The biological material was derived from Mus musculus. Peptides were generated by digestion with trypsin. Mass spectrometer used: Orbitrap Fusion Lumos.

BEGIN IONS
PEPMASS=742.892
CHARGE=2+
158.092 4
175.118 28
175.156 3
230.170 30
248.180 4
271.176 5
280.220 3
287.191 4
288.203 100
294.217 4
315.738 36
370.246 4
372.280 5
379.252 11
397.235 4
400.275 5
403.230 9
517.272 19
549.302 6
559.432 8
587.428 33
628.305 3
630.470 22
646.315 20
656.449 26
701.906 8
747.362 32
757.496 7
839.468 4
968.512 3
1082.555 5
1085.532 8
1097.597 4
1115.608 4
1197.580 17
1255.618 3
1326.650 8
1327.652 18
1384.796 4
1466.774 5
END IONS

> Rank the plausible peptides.
[+229.1629]-K[+229.1629]C[+47.9847]TENDIR
Confidence: good, 90%

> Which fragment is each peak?
y1	175.118
y2	288.203
y3	403.230
y4	517.272
y5	646.315
y6	747.362
b1	587.428
b3	839.468
b4	968.512
b5	1082.555
b6	1197.580
y1-NH3	158.092
y2-NH3	271.176
y5-H2O	628.305
a1	559.432
whole tag	230.170

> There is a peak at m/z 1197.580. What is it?
The m/z 1197.580 peak is b6, meaning the first 6 residues (KCTEND), charge 1+.

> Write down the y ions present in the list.
y1, y2, y3, y4, y5 and y6.

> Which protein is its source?
CUGBP Elav-like family member 1 (Celf1, P28659), residues 118 to 125.

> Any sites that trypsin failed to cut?
1 left uncut: after K1.